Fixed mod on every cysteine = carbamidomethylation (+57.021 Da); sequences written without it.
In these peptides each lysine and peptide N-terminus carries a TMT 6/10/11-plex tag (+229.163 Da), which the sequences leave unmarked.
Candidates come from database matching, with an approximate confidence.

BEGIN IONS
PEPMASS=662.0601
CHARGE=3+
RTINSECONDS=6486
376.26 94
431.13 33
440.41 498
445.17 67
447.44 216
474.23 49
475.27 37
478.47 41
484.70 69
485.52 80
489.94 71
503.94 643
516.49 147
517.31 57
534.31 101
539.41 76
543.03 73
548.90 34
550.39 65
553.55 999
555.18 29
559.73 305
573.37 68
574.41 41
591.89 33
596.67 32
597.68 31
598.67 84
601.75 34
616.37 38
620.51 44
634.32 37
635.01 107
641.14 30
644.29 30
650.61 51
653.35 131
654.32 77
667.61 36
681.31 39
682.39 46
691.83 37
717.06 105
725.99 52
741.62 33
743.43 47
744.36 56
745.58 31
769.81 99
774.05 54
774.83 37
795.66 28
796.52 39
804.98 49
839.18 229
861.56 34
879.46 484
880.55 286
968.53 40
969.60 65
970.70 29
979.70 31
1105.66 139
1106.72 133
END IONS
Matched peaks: y1 +K = 376.26, y3 +SA = 534.31, y4 +F = 681.31, y6 +PT = 879.46, y6++ = 440.41, y7++ +V = 489.94, y13++ = 774.05, b8++ = 503.94, b9 +V = 1105.66, b9++ = 553.55, b12++ +PTF = 725.99, b13++ +S = 769.81, b14++ +A = 804.98, b12-H2O++ = 717.06, b7++ or y2 = 447.44, y6 isotope = 880.55
Candidate peptides: {"HAALVGDLVPTFSAK": "99%"}
Modifications: only the fixed ones | Molecular formula: C86[13C]8H152N20[15N]2O24 | Error: +1.3 ppm | Intensity explained: 57% | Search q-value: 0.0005 | Organism: Paratrimastix pyriformis

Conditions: Taxon: Paratrimastix pyriformis. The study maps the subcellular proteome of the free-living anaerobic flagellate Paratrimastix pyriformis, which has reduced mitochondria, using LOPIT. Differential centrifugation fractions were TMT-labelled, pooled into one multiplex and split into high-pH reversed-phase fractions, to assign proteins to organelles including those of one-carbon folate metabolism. Conditions of this sample: material: cells; tmt channels: differential centrifugation subcellular fractions (LOPIT). Proteolysis: trypsin. Fragment spectra were generated by CID and measured on Orbitrap Fusion. Expect fragment mass errors of up to 0.5 m/z.